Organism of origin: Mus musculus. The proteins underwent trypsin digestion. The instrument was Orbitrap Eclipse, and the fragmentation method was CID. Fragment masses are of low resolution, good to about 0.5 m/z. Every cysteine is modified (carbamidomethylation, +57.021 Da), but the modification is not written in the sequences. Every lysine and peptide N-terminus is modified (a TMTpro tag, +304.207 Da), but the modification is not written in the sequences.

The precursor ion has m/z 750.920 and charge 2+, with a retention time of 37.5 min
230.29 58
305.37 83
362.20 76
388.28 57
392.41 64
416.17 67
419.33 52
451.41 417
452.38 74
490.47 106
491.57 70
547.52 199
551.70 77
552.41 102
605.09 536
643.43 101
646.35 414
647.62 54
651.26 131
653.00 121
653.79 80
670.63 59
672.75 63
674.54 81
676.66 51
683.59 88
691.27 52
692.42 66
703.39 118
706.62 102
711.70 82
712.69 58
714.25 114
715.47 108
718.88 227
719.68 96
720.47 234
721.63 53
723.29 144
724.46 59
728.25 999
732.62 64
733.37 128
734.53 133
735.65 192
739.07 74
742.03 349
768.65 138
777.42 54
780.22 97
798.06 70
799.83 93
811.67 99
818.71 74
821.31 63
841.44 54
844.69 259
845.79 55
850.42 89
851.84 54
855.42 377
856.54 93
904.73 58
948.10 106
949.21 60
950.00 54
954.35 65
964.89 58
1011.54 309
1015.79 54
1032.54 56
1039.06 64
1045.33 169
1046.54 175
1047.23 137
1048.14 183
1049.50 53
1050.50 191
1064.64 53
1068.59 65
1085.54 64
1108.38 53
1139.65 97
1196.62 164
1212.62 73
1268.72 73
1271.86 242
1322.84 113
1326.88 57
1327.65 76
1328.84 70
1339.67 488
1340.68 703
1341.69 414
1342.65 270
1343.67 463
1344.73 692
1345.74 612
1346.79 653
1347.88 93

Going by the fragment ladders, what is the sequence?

The precursor at m/z 750.920 with charge 2+ has a neutral mass of 1499.825 Da.

y series, reading in from the C-terminus, initial value water plus a proton (19.018):
y1 451.41: +432.39 = K(+304.21)
y2 552.41: +101.00 = T
y(n) 855.42: +303.01 = maybe F + R, or M(+15.99) + R; order not shown
y(n) 1011.54: +156.12 = maybe R, or G + V; order not shown
y(n) 1139.65: +128.11 = maybe Q, or A + G; order not shown
From the final y ion to the full peptide (MH+): 361.18 = G with the terminal +304.21

The b-ion series, read from the N-terminus, with a start of 1.007 (one proton):
b1 362.20: +361.19 = G with the terminal +304.21
b2 419.33: +57.13 = G
b(n) 646.35: +227.02 = maybe A + R, or L/I + N, or Q + V; order not shown
b(n) 703.39: +57.04 = G
b(n) 1050.50: +347.11 = a gap, not read here
MH+ - H2O - last b ion: 432.32 = K(+304.21)

Joining the ladders at b 419.33 and y 1011.54: 70.97 = A
Joining the ladders at b 703.39 and y 552.41: 246.04 = maybe D + M, or F + V, or M(+15.99) + V; order not shown

The steps fix GGA[156.12 Da]G[246.04 Da]TK, where a mass stands for residues that they leave open.

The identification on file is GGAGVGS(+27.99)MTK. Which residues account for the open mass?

156.12: GV, 156.090 by calculation
246.04: S(+27.99)M, 246.067 by calculation
Total: 1499.826 Da calculated, 1499.825 Da from the precursor.

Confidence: 0.90
Explained peaks:
  451.41 y1
  646.35 b5
  855.42 y5
  742.03 precursor-H2O²⁺
  1011.54 y7
  1050.50 b9
  703.39 b6
  552.41 y2
  1139.65 y9
  856.54 y5 13C
  362.20 b1
  452.38 y1 13C
  1032.54 b9-H2O
  1064.64 y8-H2O
  419.33 b2